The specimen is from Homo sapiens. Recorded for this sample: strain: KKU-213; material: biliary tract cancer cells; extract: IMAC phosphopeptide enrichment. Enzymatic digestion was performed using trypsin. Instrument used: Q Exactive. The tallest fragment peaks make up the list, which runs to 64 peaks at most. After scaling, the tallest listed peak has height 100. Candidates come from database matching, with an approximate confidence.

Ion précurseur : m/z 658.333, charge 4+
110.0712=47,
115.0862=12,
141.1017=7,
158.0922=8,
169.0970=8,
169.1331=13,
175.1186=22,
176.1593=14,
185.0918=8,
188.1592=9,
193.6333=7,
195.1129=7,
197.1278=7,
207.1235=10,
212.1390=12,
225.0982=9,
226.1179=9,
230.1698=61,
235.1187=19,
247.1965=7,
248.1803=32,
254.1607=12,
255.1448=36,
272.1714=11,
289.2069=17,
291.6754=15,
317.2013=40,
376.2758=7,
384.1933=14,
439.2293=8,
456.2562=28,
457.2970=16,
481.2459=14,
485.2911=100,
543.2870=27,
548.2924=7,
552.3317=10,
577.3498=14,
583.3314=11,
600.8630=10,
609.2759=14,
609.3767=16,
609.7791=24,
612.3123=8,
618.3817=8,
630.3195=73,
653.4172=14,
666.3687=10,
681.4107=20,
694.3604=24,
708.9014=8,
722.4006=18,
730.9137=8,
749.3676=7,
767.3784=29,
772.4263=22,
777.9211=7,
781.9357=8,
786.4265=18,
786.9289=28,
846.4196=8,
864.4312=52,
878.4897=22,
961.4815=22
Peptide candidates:
- [TMT6plex]-SPAPVQS[Phospho]PRPQSQPPHSSPSPR (confidence 80%)
- [TMT6plex]-SPAPVQSPRPQS[Phospho]QPPHSSPSPR (confidence 20%)
The doubt is over which residue is modified.
Protein match: CREB-binding protein (CREBBP, Q92793) | Location: 2345-2366 | Taxon: Homo sapiens | Precursor neutral mass: 2629.303 Da
Annotation under the best match:
485.2911 b3
630.3195 y6
230.1698 whole tag
864.4312 y8
110.0712 immonium H
317.2013 b1
255.1448 y2-NH3
767.3784 y7
786.9289 b13-H3PO4²⁺ M+1
456.2562 y4
543.2870 y5
694.3604 int PRPQSQ
878.4897 b7-H3PO4
961.4815 y9
175.1186 y1
681.4107 b5
235.1187 int PH
786.4265 b13-H3PO4²⁺
722.4006 b12-H3PO4²⁺
289.2069 a1
457.2970 a3
384.1933 y7²⁺
481.2459 y9²⁺
653.4172 a5
169.1331 int PV-CO
254.1607 y2-H2O
272.1714 y2
207.1235 int PH-CO
226.1179 int PQ
225.0982 int HS
846.4196 y8-H2O
169.0970 int PA
439.2293 y4-NH3
185.0918 int SP
158.0922 y1-NH3
612.3123 y6-H2O
195.1129 int PP
141.1017 int PA-CO
197.1278 int PV
749.3676 y7-H2O